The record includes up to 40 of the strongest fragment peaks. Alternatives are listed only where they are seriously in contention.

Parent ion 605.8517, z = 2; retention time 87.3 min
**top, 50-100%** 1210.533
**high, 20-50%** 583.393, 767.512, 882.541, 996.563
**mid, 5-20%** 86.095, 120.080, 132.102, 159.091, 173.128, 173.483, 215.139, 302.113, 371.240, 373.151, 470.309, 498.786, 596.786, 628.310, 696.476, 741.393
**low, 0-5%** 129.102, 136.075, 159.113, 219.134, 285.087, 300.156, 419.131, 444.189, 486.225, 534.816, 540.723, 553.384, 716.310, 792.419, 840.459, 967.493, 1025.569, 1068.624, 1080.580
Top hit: AAWDALIVRPV
Est. probability: 99%
Other candidates: nothing close
PTMs: none
Elemental formula: C57H91N15O14
Monoisotopic mass: 1209.6870 Da
Mass error: +1.5 ppm
Matched intensity: 59%
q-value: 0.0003
Precursor neutral mass: 1209.689 Da
Ion assignments: 86.095 [immonium L/I] | 159.091 [immonium W] | 215.139 [y2] | 300.156 [DAL internal] | 302.113 [WD internal] | 371.240 [y3] | 373.151 [AWD internal] | 444.189 [b4] | 470.309 [y4] | 498.786 [b9(2+)] | 534.816 [y9(2+)] | 583.393 [y5] | 628.310 [b6] | 696.476 [y6] | 741.393 [b7] | 767.512 [y7] | 840.459 [b8] | 882.541 [y8] | 996.563 [b9] | 1068.624 [y9]

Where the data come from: The sample originates from Homo sapiens. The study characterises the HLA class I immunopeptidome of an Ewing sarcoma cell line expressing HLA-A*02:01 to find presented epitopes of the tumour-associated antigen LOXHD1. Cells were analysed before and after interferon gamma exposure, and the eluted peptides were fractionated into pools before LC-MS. The sample: run type: fraction series; strain: SK-N-MC expressing HLA-A*02:01; material: cells; health: Ewing sarcoma; treatment: untreated; extract: HLA class I peptides (bb7.2 immunoprecipitation); fraction: 3. No protease step here; the peptides were measured undigested. Mass spectrometer used: Orbitrap Fusion.